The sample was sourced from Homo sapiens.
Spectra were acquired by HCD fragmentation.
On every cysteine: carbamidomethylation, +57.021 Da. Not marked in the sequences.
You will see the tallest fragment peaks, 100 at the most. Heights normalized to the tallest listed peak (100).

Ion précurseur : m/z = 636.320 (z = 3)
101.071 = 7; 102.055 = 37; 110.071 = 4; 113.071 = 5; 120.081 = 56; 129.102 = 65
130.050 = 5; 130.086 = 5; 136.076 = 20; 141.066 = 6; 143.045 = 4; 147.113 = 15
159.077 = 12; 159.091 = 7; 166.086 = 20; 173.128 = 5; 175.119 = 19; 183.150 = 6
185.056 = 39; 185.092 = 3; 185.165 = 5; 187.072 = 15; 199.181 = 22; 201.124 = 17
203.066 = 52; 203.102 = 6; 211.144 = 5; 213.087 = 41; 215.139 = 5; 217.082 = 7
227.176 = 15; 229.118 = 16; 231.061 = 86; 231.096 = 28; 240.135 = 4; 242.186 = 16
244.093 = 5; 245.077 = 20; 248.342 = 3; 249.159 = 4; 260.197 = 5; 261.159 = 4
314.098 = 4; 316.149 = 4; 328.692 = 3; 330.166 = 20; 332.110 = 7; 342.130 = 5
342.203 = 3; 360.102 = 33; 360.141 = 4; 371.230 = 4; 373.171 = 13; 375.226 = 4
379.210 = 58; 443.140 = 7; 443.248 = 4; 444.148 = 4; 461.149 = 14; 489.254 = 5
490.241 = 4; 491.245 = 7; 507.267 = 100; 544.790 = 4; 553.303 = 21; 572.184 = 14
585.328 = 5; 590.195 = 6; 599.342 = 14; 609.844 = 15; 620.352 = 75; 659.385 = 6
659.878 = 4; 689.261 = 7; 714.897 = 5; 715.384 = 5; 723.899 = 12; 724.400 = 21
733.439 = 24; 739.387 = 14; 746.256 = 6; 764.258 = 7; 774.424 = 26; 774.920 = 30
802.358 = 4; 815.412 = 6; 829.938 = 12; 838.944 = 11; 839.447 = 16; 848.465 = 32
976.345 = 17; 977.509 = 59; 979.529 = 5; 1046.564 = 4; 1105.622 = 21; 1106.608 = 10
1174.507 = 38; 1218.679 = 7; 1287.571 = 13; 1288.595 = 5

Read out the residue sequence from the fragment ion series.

Neutral mass 1905.938 Da (precursor m/z 636.320, 3+).

Series: y; read from: C-terminus; start: water plus a proton (19.018):
y1 175.119: +156.101 = R
y3 379.210: +204.091 = perhaps F + G (order unknown)
y4 507.267: +128.057 = Q
y5 620.352: +113.085 = L/I
y6 733.439: +113.087 = L/I
y7 848.465: +115.026 = D
y8 977.509: +129.044 = E
y10 1218.679: +241.170 = perhaps K + L/I (order unknown)
Delta (MH+ - last y): 688.27 = unidentified residues

b series, N-terminal end first, starting from the mass of a proton (1.007):
b2 231.061: +230.054 = perhaps D + D
b3 360.102: +129.041 = E
b4 461.149: +101.047 = T
b5 590.195: +129.046 = E
b6 689.261: +99.066 = V
b7 802.358: +113.097 = L/I
b? 1174.507: +372.149 = perhaps W + W

The complement of y 977.509 lies 128.09 from b 802.358: K

Together the steps give (230.054 Da)ETEVLKEDLLQ(204.091 Da)R, with each open stretch written as its mass. L stands for leucine or isoleucine, which have the same mass.

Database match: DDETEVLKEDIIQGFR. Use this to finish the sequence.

DD accounts for the 230.054 gap (calc. 230.054).
GF accounts for the 204.091 gap (calc. 204.090).
Whole peptide: calculated 1905.932 Da, measured 1905.938.

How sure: 99%
Peak identities:
  175.119 y1
  379.210 y3
  507.267 y4
  620.352 y5
  733.439 y6
  848.465 y7
  977.509 y8
  489.254 y8++
  553.303 y9++
  1218.679 y10
  609.844 y10++
  659.385 y11++
  723.899 y12++
  774.424 y13++
  838.944 y14++
  231.061 b2
  360.102 b3
  461.149 b4
  590.195 b5
  689.261 b6
  802.358 b7
  1174.507 b10
  490.241 y4-NH3
  544.790 y9-NH3++
  714.897 y12-H2O++
  715.384 y12-NH3++
  829.938 y14-H2O++
  443.140 b4-H2O
  572.184 b5-H2O
  203.066 a2
  332.110 a3
  199.181 internal-II-CO
  201.124 internal-EV-CO
  203.102 internal-ET-CO
  213.087 internal-ET-H2O
  217.082 internal-DE-CO
  227.176 internal-II
  229.118 internal-EV
  231.096 internal-ET
  242.186 internal-LK
  245.077 internal-DE
  330.166 internal-TEV
  342.130 internal-ETE-H2O
  342.203 internal-EVL
  360.141 internal-ETE
  371.230 internal-LKE
  373.171 internal-KED
  443.248 internal-TEVL
  101.071 Imm-Q
  102.055 Imm-E
  120.081 Imm-F
  724.400 y12++ isotope
  774.920 y13++ isotope
  839.447 y14++ isotope